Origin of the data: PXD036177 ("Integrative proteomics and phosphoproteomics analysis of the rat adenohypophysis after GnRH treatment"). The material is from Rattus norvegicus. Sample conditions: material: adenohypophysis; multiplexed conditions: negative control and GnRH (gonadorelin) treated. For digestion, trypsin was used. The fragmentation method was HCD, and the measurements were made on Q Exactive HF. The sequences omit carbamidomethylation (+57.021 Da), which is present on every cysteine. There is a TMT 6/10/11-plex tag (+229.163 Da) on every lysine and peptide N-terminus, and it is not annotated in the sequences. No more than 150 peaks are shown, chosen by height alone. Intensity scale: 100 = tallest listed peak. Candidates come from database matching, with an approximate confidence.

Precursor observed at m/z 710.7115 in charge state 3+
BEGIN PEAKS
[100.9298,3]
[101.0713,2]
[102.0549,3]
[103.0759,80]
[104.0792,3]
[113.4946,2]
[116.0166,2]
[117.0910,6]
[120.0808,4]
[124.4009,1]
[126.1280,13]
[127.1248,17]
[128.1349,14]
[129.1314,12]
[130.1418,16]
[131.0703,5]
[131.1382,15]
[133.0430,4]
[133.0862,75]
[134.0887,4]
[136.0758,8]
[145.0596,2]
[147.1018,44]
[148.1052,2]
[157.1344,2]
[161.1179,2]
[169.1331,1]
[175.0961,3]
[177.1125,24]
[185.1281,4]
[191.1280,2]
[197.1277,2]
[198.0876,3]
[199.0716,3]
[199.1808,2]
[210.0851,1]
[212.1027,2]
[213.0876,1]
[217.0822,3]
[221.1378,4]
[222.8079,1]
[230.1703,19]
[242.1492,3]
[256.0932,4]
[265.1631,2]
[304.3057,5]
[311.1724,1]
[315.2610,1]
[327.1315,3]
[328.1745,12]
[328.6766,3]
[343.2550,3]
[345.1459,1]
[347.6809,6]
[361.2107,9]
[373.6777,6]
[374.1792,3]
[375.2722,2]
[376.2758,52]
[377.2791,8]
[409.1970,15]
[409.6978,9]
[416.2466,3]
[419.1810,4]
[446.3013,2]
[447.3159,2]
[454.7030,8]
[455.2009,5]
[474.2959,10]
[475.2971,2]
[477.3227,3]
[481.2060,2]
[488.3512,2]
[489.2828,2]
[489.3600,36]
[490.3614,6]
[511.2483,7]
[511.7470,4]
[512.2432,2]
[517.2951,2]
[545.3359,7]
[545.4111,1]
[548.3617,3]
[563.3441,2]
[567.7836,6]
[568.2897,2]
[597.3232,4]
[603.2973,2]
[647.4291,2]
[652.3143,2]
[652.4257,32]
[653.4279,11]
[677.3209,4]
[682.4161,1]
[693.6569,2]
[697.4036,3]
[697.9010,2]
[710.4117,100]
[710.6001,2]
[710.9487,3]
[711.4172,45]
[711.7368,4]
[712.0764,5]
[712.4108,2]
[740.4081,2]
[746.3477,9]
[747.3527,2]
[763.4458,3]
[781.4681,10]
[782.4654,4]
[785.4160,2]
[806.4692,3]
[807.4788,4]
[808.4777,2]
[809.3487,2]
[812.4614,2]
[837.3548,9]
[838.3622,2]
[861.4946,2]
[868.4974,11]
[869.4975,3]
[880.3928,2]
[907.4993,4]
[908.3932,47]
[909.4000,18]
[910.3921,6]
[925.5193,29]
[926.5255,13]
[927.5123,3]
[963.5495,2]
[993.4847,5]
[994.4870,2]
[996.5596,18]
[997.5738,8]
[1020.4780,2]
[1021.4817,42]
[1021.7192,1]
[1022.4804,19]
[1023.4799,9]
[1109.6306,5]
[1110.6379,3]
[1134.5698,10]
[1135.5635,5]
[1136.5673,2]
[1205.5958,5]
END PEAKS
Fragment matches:
ion	m/z
y1 +K	376.2758
y2 +L	489.3600
y3 +Y	652.4257
y4 +E	781.4681
y5 +S	868.4974
y6 +G	925.5193
y7 +A	996.5596
y8 +L	1109.6306
b1 +W	416.2466
b2 +T	517.2951
b3 +C	677.3209
b4 +C	837.3548
b5 +A	908.3932
b6 +L	1021.4817
b7 +L	1134.5698
b8 +A	1205.5958
y4-H2O	763.4458
y6-H2O	907.4993
a6	993.4847
int. LAG	242.1492
immonium E	102.0549
immonium C(cam)	133.0430
immonium Y	136.0758
whole tag	230.1703
reporter ion	126.1280
reporter ion	127.1248
reporter ion	128.1349
reporter ion	129.1314
reporter ion	130.1418
reporter ion	131.1382
y1 isotope	377.2791
y2 isotope	490.3614
y3 isotope	653.4279
y4 isotope	782.4654
b4 isotope	838.3622
y5 isotope	869.4975
b5 isotope	909.4000
y6 isotope	926.5255
a6 isotope	994.4870
b6 isotope	1022.4804
b6 2nd isotope	1023.4799
y8 isotope	1110.6379
b7 isotope	1135.5635
b7 2nd isotope	1136.5673
Assignment: WTCCALLAGSEYLK
Confidence in the match: near certain, 99%
Molecular formula: C90[13C]8H154N20[15N]2O26S2
Calculated monoisotopic mass: 2129.1055 Da
Bond coverage: 13 of 13
Precursor neutral mass: 2129.113 Da